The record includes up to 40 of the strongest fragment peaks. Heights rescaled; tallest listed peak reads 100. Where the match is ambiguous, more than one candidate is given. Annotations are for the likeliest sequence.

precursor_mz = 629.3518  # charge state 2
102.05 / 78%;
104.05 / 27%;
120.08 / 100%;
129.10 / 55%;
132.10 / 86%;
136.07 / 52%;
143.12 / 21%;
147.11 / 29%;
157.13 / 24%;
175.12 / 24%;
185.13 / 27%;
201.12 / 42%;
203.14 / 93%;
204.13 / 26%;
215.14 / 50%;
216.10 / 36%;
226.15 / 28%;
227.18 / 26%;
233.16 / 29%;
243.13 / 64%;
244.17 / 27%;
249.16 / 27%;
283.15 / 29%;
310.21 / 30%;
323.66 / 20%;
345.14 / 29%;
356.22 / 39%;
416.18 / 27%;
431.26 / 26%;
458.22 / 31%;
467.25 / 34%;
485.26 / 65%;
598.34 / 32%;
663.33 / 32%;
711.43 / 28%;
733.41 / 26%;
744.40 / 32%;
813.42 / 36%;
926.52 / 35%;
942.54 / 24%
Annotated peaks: a1 at 102.05, y1 at 132.10, y2-H2O at 185.13, y2 at 203.14, a2 at 215.14, internal SGA at 216.10, b2 at 243.13, internal SGAE at 345.14, b3 at 356.22, b4-H2O at 467.25, b4 at 485.26, b5 at 598.34, b6 at 711.43, b9 at 926.52
Peptide: ELIEIISGAEAL 99%
Mods: none
Precursor error: +2.1 ppm
Bonds covered: 8 of 11
Observed mass: 1256.689 Da
Residues whose order the peaks leave open: E1-L2, S7-A9

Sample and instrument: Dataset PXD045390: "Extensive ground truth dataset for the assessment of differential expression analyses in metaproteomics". The digest was prepared with trypsin. The instrument was Orbitrap Exploris 480, and the fragmentation method was HCD.